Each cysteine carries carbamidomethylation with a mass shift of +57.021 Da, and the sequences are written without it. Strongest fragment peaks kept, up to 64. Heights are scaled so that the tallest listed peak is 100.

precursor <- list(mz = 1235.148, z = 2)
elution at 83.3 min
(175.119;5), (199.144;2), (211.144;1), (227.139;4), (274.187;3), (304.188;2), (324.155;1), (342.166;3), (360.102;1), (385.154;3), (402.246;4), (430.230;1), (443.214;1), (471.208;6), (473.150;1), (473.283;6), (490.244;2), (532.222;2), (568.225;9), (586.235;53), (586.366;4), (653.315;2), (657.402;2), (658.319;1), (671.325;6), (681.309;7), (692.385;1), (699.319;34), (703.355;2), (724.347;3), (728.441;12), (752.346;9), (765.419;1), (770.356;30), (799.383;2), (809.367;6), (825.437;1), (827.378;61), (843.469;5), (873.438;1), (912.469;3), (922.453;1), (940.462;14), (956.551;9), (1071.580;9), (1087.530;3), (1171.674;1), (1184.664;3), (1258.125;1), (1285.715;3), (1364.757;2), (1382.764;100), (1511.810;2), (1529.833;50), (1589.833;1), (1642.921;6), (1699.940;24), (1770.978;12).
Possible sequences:
* [+26.0157]-ISDEDLAGLFPTLDIDAALAQVR 85%
* something unlisted 15%
Explained intensity: 95%
Protein match: Carbohydrate kinase (frcK, Q0K134)
Species: Cupriavidus necator
Order not shown by the fragments: I1-S2
What each peak is:
y1+	175.119
a2+	199.144
b2+	227.139
y2+	274.187
b3-H2O+	324.155
b3+	342.166
int(DED)	360.102
y3+	402.246
a4+	443.214
b4+	471.208
y4+	473.283
b5-H2O+	568.225
b5+	586.235
y5+	586.366
y6+	657.402
a6+	671.325
b6-H2O+	681.309
b6+	699.319
y7+	728.441
b7-H2O+	752.346
y14++	765.419
b7+	770.356
a8+	799.383
b8-H2O+	809.367
b8+	827.378
y8+	843.469
a9+	912.469
b9-H2O+	922.453
b9+	940.462
y9+	956.551
y10+	1071.580
b10+	1087.530
y11+	1184.664
y12+	1285.715
y13-H2O+	1364.757
y13+	1382.764
y14-H2O+	1511.810
y14+	1529.833
y15+	1642.921
y16+	1699.940
y17+	1770.978

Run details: Taxonomy: Cupriavidus necator H16. Sample conditions: strain: H16 (DSM 428); genome: GCA_000009285.2; material: whole cells; setting: chemostat steady state; medium: minimal medium, ammonium limitation (fructose carbon source); dilution rate: 0.25 per hour. Enzyme: trypsin. MS instrument: Q Exactive HF | fragmentation: HCD.